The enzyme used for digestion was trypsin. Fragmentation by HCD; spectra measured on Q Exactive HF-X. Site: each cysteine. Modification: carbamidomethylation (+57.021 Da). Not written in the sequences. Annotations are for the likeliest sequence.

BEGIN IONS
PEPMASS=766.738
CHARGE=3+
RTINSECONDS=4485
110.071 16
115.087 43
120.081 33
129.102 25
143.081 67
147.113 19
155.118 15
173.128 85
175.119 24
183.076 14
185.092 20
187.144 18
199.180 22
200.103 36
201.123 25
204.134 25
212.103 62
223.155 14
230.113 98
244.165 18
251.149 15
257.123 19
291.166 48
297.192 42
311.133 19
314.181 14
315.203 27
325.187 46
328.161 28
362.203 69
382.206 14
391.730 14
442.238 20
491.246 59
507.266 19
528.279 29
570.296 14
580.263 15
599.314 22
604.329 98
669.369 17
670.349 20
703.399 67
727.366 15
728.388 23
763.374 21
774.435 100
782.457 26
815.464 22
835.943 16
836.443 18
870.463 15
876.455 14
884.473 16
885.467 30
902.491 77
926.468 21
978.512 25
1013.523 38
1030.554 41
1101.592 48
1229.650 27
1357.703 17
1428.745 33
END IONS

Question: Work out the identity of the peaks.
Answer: a2 = 115.087 | y1-H2O = 129.102 | b2 = 143.081 | y1 = 147.113 | int. SI-CO = 173.128 | int. AQ = 200.103 | int. SI = 201.123 | y2 = 204.134 | b3-H2O = 212.103 | b3 = 230.113 | int. QQ = 257.123 | y3 = 291.166 | int. K(gg)A = 314.181 | b4-H2O = 325.187 | int. AQQ = 328.161 | y4 = 362.203 | b5-H2O = 382.206 | int. K(gg)AQ = 442.238 | y5 = 491.246 | y10-NH3^2 = 507.266 | int. GDLK(gg) = 528.279 | int. K(gg)AQQ = 570.296 | b11^2 = 599.314 | y6 = 604.329 | y13-H2O^2 = 670.349 | y7 = 703.399 | y8 = 774.435 | y15^2 = 835.943 | y15^2 13C = 836.443 | b8 = 870.463 | y9-NH3 = 885.467 | y9 = 902.491 | y18^2 = 978.512 | y10-NH3 = 1013.523 | y10 = 1030.554 | y11 = 1101.592 | y12 = 1229.650 | y13 = 1357.703 | y14 = 1428.745

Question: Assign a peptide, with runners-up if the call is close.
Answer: AASIGDLK(gg)AQQAQQAVLEASGK 0.99

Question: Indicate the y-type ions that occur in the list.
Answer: y1, y2, y3, y4, y5, y6, y7, y8, y9, y10, y11, y12, y13, y14, y15 and y18.